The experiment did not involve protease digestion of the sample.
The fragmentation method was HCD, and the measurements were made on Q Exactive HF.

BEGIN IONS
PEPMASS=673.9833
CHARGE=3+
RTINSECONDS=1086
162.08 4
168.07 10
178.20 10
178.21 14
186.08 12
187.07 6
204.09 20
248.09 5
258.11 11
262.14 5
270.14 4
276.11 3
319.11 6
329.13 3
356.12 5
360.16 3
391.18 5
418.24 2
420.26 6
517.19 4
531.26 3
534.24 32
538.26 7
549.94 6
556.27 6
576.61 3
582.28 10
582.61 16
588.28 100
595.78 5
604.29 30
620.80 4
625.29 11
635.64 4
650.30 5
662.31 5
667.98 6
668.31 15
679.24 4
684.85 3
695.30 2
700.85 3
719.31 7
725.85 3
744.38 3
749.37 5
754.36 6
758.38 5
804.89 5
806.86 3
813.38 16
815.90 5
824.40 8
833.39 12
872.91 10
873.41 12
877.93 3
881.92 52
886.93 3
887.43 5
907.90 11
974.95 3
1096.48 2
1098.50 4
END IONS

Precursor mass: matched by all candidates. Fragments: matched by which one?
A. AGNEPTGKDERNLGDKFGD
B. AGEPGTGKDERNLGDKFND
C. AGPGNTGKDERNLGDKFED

Option B, AGEPGTGKDERNLGDKFND.

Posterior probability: 99%
Fragment annotation:
mz,ion
248.09,y(2)
695.30,y(6)
604.29,y(10)++
725.85,y(12)++
754.36,y(13)++
804.89,y(14)++
833.39,y(15)++
881.92,y(16)++
588.28,y(16)+++
974.95,y(18)++
650.30,y(18)+++
258.11,b(3)
886.93,b(17)++
531.26,y(9)-NH3++
595.78,y(10)-NH3++
872.91,y(16)-H2O++
873.41,y(16)-NH3++
877.93,b(17)-H2O++
667.98,precursor-H2O+++
668.31,precursor-NH3+++
556.27,int. PGTGKD
887.43,b(17)++ M+1